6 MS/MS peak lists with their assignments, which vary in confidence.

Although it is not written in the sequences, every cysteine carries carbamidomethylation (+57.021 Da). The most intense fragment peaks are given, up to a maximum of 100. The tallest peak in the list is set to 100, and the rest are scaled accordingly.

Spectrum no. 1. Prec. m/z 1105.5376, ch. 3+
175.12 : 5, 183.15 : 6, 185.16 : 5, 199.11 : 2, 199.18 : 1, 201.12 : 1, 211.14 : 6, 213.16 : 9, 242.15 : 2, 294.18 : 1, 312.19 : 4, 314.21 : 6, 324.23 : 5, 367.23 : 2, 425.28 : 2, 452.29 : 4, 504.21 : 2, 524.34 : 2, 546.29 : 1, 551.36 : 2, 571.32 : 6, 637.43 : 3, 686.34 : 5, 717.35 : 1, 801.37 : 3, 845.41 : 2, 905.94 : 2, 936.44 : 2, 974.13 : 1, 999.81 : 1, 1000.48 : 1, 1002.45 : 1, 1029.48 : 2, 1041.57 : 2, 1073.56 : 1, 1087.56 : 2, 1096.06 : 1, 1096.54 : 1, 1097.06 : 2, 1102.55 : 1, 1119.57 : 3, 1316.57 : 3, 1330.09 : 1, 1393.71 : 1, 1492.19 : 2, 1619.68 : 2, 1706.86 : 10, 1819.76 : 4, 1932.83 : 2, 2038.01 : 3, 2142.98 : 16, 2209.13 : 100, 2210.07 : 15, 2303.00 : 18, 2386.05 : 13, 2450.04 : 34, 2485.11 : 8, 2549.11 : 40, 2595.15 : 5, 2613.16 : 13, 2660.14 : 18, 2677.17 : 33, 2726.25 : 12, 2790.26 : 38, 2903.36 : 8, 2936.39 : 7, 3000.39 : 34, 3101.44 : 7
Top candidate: LVTPILQVM[Oxidation]CPLLAESTDRDEDDDLAPDR selected as M+1 0.99
Order not shown by the fragments: L1-V2, P11-L12, A14-E15, S16-D18, R19-D22, L25-D28
Labelled peaks: 175.12 = y1 | 571.32 = y5 | 686.34 = y6 | 801.37 = y7 | 1316.57 = y11 | 1619.68 = y14 | 1819.76 = y16 | 1932.83 = y17 | 2142.98 = y19 | 2303.00 = y20 | 2450.04 = y21 | 2549.11 = y22 | 2677.17 = y23 | 2790.26 = y24 | 2903.36 = y25 | 3000.39 = y26 | 3101.44 = y27 | 213.16 = b2 | 314.21 = b3 | 524.34 = b5 | 637.43 = b6 | 2386.05 = y21-CH4SO | 2485.11 = y22-CH4SO | 2613.16 = y23-CH4SO | 2660.14 = y23-NH3 | 1330.09 = y23-H2O²⁺ | 2936.39 = y26-CH4SO | 1492.19 = y26-NH3²⁺ | 2726.25 = b24-NH3 | 185.16 = a2 | 183.15 = PI-CO internal | 199.11 = TP internal | 201.12 = VT internal | 211.14 = PI internal | 242.15 = LQ internal | 294.18 = TPI-H2O internal | 312.19 = TPI internal | 324.23 = PIL internal | 425.28 = TPIL internal | 452.29 = PILQ internal | 551.36 = PILQV internal

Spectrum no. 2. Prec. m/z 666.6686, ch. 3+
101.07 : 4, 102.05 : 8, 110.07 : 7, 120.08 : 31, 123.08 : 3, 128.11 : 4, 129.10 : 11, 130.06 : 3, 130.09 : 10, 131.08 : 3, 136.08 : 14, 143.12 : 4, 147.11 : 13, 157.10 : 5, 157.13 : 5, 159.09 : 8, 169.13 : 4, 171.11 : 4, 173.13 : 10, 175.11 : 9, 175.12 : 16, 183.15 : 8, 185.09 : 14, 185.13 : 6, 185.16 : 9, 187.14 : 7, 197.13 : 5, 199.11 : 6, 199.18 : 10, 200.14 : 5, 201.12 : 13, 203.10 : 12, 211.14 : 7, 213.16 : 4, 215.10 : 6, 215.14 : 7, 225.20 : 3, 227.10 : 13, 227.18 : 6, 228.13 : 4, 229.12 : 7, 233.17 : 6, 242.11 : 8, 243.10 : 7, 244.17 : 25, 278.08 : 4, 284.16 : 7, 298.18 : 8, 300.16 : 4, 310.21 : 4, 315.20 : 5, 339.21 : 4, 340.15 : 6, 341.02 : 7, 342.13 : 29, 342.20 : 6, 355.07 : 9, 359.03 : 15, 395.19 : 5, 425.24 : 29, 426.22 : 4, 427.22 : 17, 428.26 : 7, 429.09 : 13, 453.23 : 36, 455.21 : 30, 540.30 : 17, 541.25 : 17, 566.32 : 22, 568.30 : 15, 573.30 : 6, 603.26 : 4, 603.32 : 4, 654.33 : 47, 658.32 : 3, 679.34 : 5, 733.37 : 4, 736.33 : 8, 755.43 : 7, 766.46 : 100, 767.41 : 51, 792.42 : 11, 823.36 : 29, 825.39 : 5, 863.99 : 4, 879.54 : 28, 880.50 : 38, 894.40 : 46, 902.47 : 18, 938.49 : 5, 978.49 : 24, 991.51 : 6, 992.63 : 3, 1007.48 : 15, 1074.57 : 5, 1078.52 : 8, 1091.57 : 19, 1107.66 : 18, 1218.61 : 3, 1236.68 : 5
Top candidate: TTLTAALTM[Oxidation]ALASM[Dioxidation]GNSAPK 0.90
Order not shown by the fragments: L3-M9, G15-S17
Labelled peaks: 147.11 = y1 | 244.17 = y2 | 315.20 = y3 | 573.30 = y6 | 736.33 = y7 | 823.36 = y8 | 894.40 = y9 | 1007.48 = y10 | 1078.52 = y11 | 203.10 = b2 | 991.51 = b10 | 129.10 = y1-H2O | 130.09 = y1-NH3 | 185.09 = b2-H2O | 298.18 = b3-H2O | 755.43 = b8-H2O | 902.47 = b9-H2O | 175.11 = a2

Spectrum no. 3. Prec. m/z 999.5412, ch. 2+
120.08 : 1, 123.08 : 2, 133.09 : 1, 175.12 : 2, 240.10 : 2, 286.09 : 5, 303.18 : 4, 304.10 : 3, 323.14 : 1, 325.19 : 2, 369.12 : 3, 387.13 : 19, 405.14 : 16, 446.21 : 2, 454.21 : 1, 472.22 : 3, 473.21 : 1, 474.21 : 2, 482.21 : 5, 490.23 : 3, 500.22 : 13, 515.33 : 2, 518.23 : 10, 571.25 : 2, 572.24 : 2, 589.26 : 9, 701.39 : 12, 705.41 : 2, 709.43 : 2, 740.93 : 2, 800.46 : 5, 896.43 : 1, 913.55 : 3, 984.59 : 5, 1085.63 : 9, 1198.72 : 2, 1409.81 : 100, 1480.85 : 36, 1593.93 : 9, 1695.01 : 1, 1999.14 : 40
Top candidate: [Acetyl]-M[Oxidation]NTIAPNLTALVGELVGAR 0.70
Labelled peaks: 175.12 = y1 | 303.18 = y3 | 515.33 = y5 | 701.39 = y7 | 800.46 = y8 | 913.55 = y9 | 984.59 = y10 | 1085.63 = y11 | 1198.72 = y12 | 1409.81 = y14 | 705.41 = y14²⁺ | 1480.85 = y15 | 740.93 = y15²⁺ | 1593.93 = y16 | 304.10 = b2 | 405.14 = b3 | 518.23 = b4 | 589.26 = b5 | 240.10 = b2-CH4SO | 286.09 = b2-H2O | 387.13 = b3-H2O | 500.22 = b4-H2O | 571.25 = b5-H2O | 572.24 = b5-NH3 | 896.43 = b8-NH3 | 490.23 = a4 | 325.19 = PNL internal

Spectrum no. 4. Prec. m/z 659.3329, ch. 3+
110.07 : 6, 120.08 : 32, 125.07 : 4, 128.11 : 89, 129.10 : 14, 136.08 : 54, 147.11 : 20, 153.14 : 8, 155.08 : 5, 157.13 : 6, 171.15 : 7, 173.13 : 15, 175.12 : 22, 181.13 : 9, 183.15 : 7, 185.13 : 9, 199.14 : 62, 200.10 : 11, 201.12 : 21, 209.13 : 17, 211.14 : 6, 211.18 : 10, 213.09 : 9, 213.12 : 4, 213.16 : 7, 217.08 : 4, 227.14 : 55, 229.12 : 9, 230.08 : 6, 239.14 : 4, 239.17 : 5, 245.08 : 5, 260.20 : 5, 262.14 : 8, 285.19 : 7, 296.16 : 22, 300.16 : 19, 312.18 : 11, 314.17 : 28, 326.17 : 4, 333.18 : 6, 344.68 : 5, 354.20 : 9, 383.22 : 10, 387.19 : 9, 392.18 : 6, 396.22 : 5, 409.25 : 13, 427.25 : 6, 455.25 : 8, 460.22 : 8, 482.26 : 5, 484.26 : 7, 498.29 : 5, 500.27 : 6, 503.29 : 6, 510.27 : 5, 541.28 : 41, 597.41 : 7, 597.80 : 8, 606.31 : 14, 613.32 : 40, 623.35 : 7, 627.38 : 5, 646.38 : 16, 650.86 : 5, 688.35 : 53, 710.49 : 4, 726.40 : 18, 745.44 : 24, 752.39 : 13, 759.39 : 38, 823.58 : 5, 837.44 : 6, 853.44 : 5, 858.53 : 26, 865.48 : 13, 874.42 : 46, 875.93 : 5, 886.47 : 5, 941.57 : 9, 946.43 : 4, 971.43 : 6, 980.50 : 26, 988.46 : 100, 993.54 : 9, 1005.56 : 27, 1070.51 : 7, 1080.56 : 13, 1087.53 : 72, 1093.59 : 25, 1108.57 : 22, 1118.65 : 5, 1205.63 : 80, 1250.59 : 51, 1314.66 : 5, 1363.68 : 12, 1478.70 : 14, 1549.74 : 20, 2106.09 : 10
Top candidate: [Acetyl]-LASLADLYVNDAFGTAHR 0.80
Labelled peaks: 175.12 = y1 | 312.18 = y2 | 383.22 = y3 | 484.26 = y4 | 541.28 = y5 | 688.35 = y6 | 344.68 = y6²⁺ | 759.39 = y7 | 874.42 = y8 | 988.46 = y9 | 1087.53 = y10 | 1250.59 = y11 | 1363.68 = y12 | 1478.70 = y13 | 1549.74 = y14 | 227.14 = b2 | 314.17 = b3 | 427.25 = b4 | 498.29 = b5 | 613.32 = b6 | 726.40 = b7 | 262.14 = y5-H2O²⁺ | 971.43 = y9-NH3 | 1070.51 = y10-NH3 | 209.13 = b2-H2O | 296.16 = b3-H2O | 409.25 = b4-H2O | 128.11 = a1 | 199.14 = a2 | 157.13 = LA-CO internal | 173.13 = SL-CO internal | 185.13 = LA internal | 201.12 = SL internal | 229.12 = DL internal | 230.08 = ND internal | 300.16 = LAD internal | 387.19 = SLAD internal | 392.18 = DLY internal | 110.07 = imm. H | 120.08 = imm. F | 136.08 = imm. Y

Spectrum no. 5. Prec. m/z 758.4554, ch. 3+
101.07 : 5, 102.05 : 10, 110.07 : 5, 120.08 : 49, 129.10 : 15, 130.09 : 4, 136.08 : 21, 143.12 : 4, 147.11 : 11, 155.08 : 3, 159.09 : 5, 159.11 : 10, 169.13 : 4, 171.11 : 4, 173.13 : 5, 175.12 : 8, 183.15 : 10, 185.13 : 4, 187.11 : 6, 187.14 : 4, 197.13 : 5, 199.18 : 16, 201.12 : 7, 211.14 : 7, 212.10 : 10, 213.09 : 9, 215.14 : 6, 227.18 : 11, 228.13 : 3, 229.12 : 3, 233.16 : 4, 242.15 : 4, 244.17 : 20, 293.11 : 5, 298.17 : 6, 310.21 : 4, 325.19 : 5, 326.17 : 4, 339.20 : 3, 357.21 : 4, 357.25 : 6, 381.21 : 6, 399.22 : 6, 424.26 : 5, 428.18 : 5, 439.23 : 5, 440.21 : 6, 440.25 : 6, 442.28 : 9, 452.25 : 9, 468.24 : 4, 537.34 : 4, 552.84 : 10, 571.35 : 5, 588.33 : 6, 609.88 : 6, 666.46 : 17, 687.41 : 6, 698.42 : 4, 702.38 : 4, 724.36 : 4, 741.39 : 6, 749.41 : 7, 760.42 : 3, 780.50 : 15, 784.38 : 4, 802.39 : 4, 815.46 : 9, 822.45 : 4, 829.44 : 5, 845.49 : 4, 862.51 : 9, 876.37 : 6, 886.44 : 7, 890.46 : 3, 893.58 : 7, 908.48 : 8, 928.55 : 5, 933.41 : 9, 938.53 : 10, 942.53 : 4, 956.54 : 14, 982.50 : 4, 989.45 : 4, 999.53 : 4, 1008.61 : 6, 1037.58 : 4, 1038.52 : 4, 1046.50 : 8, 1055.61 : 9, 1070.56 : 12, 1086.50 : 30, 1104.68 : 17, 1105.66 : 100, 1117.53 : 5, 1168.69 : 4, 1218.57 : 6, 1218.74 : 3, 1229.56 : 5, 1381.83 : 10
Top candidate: LLSGVTIASGGVLPN[Deamidated]INPVLLPK 0.99
Order not shown by the fragments: S3-T6, I7-G11, P18-L20
Labelled peaks: 147.11 = y1 | 244.17 = y2 | 357.25 = y3 | 666.46 = y6 | 780.50 = y7 | 893.58 = y8 | 1008.61 = y9 | 1105.66 = y10 | 1218.74 = y11 | 609.88 = y11²⁺ | 227.18 = b2 | 571.35 = b6 | 956.54 = b11 | 1055.61 = b12 | 1168.69 = b13 | 129.10 = y1-H2O | 130.09 = y1-NH3 | 938.53 = b11-H2O | 199.18 = a2 | 928.55 = a11 | 310.21 = VLP internal | 325.19 = INP internal | 357.21 = LSGV internal | 424.26 = INPV internal | 440.21 = PN[Deamidated]IN internal

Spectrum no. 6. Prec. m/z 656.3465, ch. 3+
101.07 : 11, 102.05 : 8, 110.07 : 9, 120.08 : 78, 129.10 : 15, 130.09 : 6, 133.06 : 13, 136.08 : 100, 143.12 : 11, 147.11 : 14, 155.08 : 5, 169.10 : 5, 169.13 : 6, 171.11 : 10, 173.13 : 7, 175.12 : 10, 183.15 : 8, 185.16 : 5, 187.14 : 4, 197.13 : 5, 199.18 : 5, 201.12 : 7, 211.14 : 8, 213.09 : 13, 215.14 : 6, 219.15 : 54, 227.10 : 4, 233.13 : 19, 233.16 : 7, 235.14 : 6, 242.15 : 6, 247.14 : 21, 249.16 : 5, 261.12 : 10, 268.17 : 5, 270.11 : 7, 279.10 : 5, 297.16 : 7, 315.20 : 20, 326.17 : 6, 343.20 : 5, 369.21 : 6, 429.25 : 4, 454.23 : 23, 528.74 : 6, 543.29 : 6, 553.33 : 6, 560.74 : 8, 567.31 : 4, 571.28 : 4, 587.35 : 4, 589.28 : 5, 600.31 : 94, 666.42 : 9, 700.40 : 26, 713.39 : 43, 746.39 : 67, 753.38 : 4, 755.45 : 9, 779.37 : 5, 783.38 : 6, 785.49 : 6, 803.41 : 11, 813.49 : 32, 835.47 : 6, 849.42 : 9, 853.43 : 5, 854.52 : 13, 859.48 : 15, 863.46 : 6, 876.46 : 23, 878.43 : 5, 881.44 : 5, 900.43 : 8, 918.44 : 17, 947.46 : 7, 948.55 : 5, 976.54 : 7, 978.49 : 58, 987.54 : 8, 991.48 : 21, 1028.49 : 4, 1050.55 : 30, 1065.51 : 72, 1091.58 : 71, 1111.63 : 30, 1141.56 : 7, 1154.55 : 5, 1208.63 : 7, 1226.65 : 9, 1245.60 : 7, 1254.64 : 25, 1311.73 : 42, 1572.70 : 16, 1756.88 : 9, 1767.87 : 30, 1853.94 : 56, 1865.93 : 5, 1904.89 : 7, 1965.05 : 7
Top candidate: IPEK[Methyl]LAFYDYIGNNPAK 0.55 or IPE[Methyl]KLAFYDYIGNNPAK 0.35
The doubt is over which residue is modified.
Labelled peaks under the best match: 147.11 = y1 | 315.20 = y3 | 429.25 = y4 | 543.29 = y5 | 600.31 = y6 | 713.39 = y7 | 876.46 = y8 | 991.48 = y9 | 1154.55 = y10 | 1756.88 = y15 | 1853.94 = y16 | 211.14 = b2 | 666.42 = b6 | 813.49 = b7 | 976.54 = b8 | 1091.58 = b9 | 1254.64 = b10 | 129.10 = y1-H2O | 130.09 = y1-NH3 | 201.12 = y2-NH3 | 183.15 = a2 | 785.49 = a7 | 948.55 = a8 | 1226.65 = a10 | 143.12 = IG-CO internal | 169.10 = PA internal | 171.11 = IG internal | 227.10 = PE internal | 279.10 = YD internal | 369.21 = PEK[Methyl] internal | 553.33 = PEK[Methyl]LA internal | 102.05 = imm. E | 120.08 = imm. F | 136.08 = imm. Y

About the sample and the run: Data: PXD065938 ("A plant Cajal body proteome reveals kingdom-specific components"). The sample was sourced from Nicotiana benthamiana. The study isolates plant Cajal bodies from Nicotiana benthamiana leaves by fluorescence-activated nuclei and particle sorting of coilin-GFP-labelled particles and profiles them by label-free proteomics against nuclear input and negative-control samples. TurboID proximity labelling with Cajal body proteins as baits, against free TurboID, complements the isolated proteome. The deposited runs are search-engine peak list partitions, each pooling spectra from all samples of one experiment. Cleavage enzyme: trypsin. Fragment m/z values are singly charged equivalents where a charge could be assigned, and as recorded otherwise.